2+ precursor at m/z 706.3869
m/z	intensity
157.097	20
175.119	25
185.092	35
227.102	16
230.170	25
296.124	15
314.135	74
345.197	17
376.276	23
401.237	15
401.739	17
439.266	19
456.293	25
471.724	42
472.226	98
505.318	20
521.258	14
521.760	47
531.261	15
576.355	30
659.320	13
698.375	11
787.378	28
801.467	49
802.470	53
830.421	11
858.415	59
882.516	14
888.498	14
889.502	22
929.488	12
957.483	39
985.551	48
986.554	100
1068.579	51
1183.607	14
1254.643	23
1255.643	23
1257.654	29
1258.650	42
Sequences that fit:
- SPELPSPQAEK[TMT6plex] | 99%
PTMs: a TMT 6/10/11-plex tag on K11
Molecular formula: C59[13C]4H103N14[15N]O21
Monoisotopic mass: 1410.7557 Da
Precursor mass error: +2.5 ppm
Bonds covered: 8 of 10
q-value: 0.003
Species: Mus musculus
Measured neutral mass: 1410.759 Da
Annotated peaks: a2 (157.097), b2 (185.092), tag ion (230.170), b3-H2O (296.124), b3 (314.135), y1 (376.276), y5 2+ (401.237), y2 (505.318), y3 (576.355), y5 (801.467), y6 (888.498), y7 (985.551)

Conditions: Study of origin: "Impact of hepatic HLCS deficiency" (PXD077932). Sample from Mus musculus. Sample details: run type: fraction series; material: liver; genotype: Hlcs floxed; time: 24 h fasted; tmt mix: eGFP-injected control and iCre-injected Hlcs liver knockout; fraction: 7. For digestion, trypsin was used. Instrument: Orbitrap Fusion Lumos, HCD.